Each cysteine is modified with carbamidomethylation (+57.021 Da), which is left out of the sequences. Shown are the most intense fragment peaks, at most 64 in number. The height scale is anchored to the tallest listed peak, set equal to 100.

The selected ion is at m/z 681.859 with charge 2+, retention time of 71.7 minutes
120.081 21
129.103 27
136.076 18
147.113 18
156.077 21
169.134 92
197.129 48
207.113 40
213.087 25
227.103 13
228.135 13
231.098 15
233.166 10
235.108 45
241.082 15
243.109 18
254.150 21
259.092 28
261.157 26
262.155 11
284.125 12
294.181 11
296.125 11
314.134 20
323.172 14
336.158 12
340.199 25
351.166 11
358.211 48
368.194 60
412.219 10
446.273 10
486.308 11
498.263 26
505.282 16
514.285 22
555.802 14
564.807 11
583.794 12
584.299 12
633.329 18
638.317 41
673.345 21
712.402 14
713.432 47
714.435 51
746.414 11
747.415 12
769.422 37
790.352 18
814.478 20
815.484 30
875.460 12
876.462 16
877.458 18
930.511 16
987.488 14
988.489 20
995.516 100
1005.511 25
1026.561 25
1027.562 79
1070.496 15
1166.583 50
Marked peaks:
147.113	y1+
261.157	y2+
358.211	y3+
486.308	y4+
712.402	y6+
769.422	y7+
995.516	y9+
498.263	y9++
1166.583	y11+
583.794	y11++
633.329	y12++
197.129	b2+
254.150	b3+
368.194	b4+
1005.511	b10+
129.103	y1-H2O+
340.199	y3-H2O+
351.166	b4-NH3+
987.488	b10-H2O+
169.134	a2+
673.345	prec-NH3++
227.103	internal PE
284.125	internal PEG
412.219	internal GPEK
638.317	internal PEGPEK
584.299	y11++ M+1
Best match: PVGNPEGPEKPNK
Match confidence: 0.99
Other possibilities: none close
Modified residues: none; Elemental formula: C59H95N17O20; Calculated mass: 1361.6939 Da; Explained intensity: 49%; Cleavages seen: 10 of 12; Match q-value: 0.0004; Observed mass: 1361.703 Da; Specificity: one end was not made by the enzyme

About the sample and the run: Protein digestion was performed with trypsin. Peptide fragmentation: HCD.